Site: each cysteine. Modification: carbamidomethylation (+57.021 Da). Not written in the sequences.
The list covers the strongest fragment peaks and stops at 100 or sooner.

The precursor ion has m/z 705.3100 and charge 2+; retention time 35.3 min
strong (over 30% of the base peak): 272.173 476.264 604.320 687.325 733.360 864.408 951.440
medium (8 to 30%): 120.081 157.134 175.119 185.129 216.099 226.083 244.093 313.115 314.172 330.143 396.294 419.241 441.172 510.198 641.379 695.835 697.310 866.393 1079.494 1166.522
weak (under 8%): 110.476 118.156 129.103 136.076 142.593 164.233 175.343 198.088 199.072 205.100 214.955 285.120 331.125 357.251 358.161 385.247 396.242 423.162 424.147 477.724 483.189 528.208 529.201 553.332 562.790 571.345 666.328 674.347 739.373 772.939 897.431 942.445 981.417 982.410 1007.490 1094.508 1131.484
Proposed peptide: ENSQSMEQGFPR, probability 0.99
Mods: none
Formula: C57H88N18O22S
Calculated monoisotopic mass: 1408.6041 Da
Matched intensity: 55%
Protein's organism: Homo sapiens
Measured neutral mass: 1408.605 Da
Residues the ladder does not order: E1-N2
Annotated peaks: y1+ = 175.119, y2+ = 272.173, y3+ = 419.241, y4+ = 476.264, y5+ = 604.320, y6+ = 733.360, y7+ = 864.408, y8+ = 951.440, y9+ = 1079.494, y10+ = 1166.522, b2+ = 244.093, b3+ = 331.125, b2-H2O+ = 226.083, b3-H2O+ = 313.115, b4-H2O+ = 441.172, b5-H2O+ = 528.208, a2+ = 216.099, int NSQ = 330.143, immonium F = 120.081

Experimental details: The sample is from Homo sapiens. Fragmentation was done with HCD.